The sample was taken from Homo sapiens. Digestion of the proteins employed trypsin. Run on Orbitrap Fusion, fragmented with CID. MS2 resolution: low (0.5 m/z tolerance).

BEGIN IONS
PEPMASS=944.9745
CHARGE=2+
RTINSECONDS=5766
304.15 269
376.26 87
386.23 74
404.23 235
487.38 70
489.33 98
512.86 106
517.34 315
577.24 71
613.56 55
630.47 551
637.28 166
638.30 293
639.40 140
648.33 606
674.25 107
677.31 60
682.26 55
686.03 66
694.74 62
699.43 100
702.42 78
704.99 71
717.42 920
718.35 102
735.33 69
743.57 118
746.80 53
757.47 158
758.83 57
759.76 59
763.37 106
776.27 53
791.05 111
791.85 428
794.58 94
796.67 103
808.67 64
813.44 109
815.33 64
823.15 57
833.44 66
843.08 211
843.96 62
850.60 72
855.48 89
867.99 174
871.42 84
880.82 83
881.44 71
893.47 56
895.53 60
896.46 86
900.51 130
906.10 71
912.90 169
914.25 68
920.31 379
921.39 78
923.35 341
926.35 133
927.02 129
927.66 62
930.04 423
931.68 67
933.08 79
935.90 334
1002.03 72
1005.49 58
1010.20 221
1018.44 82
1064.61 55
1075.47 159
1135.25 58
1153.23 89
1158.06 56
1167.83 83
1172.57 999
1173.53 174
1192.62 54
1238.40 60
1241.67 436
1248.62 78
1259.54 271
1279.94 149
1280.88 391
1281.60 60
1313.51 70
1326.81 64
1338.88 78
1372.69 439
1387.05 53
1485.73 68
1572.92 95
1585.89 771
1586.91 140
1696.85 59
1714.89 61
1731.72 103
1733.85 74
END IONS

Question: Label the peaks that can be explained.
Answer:
y(12): 1172.57
b(5): 717.42
b(15): 1585.89
y(6): 648.33
b(4) or y(13)(2+): 630.47
y(14): 1372.69
b(11): 1241.67
prec-H2O(2+): 935.90
b(3): 517.34
y(13): 1259.54
y(2): 304.15
b(2): 404.23
y(12) 13C: 1173.53
y(11): 1075.47
b(15) 13C: 1586.91
y(15)(2+): 743.57
y(7): 763.37
b(5) 13C: 718.35
b(5)-H2O: 699.43
a(3): 489.33
y(16): 1572.92
a(2): 376.26
b(7): 871.42
y(10): 1018.44
b(2)-H2O: 386.23
y(5): 577.24
y(15): 1485.73
y(8)-NH3: 833.44
b(16): 1714.89
b(16)-H2O: 1696.85

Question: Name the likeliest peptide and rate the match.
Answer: (+229.16)-SSILSPGPASDASADER (prob. 99%)

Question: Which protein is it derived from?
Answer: Amphoterin-induced protein 2 (AMIGO2, Q86SJ2), residues 442 to 458.

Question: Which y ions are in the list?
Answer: y2, y5, y6, y7, y10, y11, y12, y13, y14, y15 and y16.

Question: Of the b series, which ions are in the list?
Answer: b2, b3, b5, b7, b11, b15 and b16.

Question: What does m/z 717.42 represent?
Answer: m/z 717.42 represents b(5), namely the first 5 residues (SSILS), charge 1+.